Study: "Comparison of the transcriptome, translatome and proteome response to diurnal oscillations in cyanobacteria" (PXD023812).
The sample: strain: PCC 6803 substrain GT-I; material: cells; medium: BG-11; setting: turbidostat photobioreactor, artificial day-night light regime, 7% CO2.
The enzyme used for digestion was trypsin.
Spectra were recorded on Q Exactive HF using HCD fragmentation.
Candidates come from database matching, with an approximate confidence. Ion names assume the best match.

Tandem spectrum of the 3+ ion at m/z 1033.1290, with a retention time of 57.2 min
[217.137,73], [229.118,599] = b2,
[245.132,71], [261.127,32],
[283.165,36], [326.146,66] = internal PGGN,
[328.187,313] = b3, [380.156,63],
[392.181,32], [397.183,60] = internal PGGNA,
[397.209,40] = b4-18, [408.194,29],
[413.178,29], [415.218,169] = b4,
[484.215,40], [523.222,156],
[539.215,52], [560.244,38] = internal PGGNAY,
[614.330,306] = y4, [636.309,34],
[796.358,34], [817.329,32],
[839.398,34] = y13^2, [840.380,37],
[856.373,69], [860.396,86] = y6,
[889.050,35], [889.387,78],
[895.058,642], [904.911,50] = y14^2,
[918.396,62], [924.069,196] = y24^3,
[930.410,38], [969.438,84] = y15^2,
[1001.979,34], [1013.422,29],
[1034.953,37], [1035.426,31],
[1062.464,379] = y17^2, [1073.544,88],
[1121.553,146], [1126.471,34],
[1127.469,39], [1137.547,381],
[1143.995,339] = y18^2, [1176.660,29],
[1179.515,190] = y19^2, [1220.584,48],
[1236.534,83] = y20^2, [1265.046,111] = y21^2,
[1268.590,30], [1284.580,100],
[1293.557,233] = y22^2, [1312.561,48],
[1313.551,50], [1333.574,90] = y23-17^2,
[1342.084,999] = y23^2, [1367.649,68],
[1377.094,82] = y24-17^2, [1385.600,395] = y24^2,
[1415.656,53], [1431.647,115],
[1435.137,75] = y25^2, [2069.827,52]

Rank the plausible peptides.
DIVSPGGNAYGEEMTATC(cam)LRDMDYYLR, 99%